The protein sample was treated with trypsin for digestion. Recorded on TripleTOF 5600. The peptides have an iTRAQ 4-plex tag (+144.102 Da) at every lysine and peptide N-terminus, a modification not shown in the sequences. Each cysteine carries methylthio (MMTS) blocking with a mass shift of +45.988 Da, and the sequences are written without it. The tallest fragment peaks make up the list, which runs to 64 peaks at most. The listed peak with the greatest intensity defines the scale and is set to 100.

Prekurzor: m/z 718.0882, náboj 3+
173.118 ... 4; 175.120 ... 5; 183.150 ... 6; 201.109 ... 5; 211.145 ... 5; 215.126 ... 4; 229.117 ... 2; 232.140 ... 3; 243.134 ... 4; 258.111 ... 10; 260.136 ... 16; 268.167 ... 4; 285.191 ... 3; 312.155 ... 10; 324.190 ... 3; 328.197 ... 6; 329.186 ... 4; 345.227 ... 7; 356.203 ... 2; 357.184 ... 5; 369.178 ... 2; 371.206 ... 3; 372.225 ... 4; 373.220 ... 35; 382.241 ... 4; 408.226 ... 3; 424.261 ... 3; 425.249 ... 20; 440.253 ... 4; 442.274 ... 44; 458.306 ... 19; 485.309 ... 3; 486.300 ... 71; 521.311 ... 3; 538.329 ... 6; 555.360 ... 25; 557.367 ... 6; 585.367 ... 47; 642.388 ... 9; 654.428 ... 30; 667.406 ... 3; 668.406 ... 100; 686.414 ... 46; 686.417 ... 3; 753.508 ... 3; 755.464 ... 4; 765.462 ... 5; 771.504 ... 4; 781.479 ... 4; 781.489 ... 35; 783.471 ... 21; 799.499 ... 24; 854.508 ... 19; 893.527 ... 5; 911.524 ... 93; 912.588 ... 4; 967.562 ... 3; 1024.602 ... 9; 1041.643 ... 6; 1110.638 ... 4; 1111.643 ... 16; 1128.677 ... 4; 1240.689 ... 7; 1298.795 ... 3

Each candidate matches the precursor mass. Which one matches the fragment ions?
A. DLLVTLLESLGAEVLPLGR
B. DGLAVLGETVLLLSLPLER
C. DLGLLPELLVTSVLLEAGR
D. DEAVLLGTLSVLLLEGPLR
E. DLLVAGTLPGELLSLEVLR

Answer A: DLLVTLLESLGAEVLPLGR.

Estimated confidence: almost certain, 99%
Ion assignments: 173.118: y3++; 175.120: y1; 183.150: int. LP-CO; 211.145: int. LP; 229.117: int. EV; 232.140: y2; 243.134: int. LE; 260.136: b1; 268.167: int. PLG; 328.197: y3-NH3; 345.227: y3; 373.220: b2; 425.249: y4-NH3; 442.274: y4; 458.306: a3; 486.300: b3; 538.329: y5-NH3; 555.360: y5; 585.367: b4; 654.428: y6; 668.406: b5-H2O; 686.417: b5; 765.462: y7-H2O; 771.504: a6; 781.489: b6-H2O; 783.471: y7; 799.499: b6; 854.508: y8; 893.527: y9-H2O; 911.524: y9; 912.588: b7; 1024.602: y10; 1041.643: b8; 1110.638: b9-H2O; 1111.643: y11; 1128.677: b9; 1240.689: y12